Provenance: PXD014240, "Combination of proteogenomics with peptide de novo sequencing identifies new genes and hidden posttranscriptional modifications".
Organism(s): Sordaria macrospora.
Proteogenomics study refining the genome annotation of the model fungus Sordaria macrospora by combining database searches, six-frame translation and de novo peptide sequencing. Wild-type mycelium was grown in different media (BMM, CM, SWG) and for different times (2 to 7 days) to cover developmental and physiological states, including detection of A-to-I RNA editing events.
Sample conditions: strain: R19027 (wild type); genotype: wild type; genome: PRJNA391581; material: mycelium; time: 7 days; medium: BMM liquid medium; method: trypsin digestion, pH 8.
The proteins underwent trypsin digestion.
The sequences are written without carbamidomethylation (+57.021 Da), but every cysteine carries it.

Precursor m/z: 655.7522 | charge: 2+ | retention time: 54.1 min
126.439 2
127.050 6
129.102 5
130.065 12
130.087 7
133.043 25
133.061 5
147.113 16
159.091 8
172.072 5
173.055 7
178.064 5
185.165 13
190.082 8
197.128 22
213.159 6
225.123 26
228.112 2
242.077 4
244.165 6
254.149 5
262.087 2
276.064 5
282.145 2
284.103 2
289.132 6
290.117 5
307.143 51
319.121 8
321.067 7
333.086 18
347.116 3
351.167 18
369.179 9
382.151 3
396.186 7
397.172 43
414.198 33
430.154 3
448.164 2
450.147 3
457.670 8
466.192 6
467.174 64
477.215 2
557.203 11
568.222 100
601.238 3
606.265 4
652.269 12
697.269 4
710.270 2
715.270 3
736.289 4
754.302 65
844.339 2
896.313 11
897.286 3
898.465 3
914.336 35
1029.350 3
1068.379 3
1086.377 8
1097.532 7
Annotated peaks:
m/z 129.102: y1-H2O
m/z 130.087: y1-NH3
m/z 133.043: C(cam) immonium
m/z 147.113: y1
m/z 159.091: W immonium
m/z 173.055: int GD
m/z 197.128: a2
m/z 225.123: b2
m/z 254.149: a3
m/z 262.087: int TC
m/z 276.064: int DC
m/z 282.145: b3
m/z 289.132: y2-H2O
m/z 290.117: y2-NH3
m/z 307.143: y2
m/z 319.121: int CW-CO
m/z 321.067: int CC
m/z 333.086: int GDC
m/z 347.116: int CW
m/z 369.179: a4
m/z 397.172: b4
m/z 430.154: int CWT-H2O
m/z 448.164: int CWT
m/z 450.147: y3-NH3
m/z 457.670: y6++
m/z 467.174: y3
m/z 557.203: b5
m/z 568.222: y4
m/z 736.289: y5-H2O
m/z 754.302: y5
m/z 896.313: y6-H2O
m/z 914.336: y6
m/z 1029.350: y7
m/z 1068.379: y8-H2O
m/z 1086.377: y8
Proposed peptide: (-17.03)-QLGDCWTCCK
Posterior probability: 99%
Elemental formula: C53H79N15O18S3
Precursor mass error: +0.7 ppm
Bond coverage: 8 of 9
Protein: Uncharacterized protein (SMACR_05197, A0A8S8ZSJ1)
Stretches of unproven order: Q1-L2